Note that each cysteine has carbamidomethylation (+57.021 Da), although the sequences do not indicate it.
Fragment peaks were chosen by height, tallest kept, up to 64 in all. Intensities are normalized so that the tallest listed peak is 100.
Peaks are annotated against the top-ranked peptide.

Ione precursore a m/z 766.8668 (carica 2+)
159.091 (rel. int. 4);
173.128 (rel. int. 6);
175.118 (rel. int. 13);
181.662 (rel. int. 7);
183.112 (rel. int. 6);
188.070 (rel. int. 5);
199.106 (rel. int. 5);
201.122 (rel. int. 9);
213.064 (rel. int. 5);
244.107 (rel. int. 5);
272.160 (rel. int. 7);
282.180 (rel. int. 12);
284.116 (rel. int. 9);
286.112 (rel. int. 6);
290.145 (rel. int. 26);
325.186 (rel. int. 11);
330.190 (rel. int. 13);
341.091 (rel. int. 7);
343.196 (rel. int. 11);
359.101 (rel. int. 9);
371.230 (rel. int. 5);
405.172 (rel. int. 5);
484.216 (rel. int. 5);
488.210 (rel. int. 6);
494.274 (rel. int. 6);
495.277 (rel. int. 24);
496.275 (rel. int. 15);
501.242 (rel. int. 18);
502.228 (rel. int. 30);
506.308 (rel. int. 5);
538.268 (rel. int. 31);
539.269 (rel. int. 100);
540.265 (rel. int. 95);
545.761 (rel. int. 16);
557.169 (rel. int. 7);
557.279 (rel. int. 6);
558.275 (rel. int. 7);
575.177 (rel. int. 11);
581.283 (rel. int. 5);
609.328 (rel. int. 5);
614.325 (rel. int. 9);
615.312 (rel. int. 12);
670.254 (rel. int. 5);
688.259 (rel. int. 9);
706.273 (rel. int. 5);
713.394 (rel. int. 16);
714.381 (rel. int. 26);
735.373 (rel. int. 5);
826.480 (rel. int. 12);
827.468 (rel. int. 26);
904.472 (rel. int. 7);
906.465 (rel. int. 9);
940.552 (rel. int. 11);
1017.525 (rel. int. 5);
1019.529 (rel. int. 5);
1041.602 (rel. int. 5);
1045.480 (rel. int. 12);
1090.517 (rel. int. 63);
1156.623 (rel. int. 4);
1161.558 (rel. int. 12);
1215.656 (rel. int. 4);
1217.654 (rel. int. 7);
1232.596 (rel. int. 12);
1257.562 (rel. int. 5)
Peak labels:
m/z 175.118: y1
m/z 290.145: y2
m/z 359.101: b3-18
m/z 405.172: y3
m/z 484.216: y4-18
m/z 502.228: y4
m/z 575.177: b5-18
m/z 615.312: y5
m/z 688.259: b6-18
m/z 706.273: b6
m/z 714.381: y6
m/z 827.468: y7
m/z 940.552: y8
m/z 1041.602: y9
m/z 1156.623: y10
Ranking:
1) ESCDTLIVIPN(deam)DR: confident
Precursor mass error: +0.1 ppm; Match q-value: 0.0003; Protein match: Cell division protein FtsZ (ftsZ, P9WN95); Position in protein: 153-165; Protein's organism: Mycobacterium tuberculosis; Residues the ladder does not order: E1-C3

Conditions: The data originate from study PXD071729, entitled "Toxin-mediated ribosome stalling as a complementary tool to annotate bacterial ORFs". The sample material stems from Mycobacterium tuberculosis H37Rv. Peptides were generated by digestion with trypsin. The instrument used was Orbitrap Eclipse.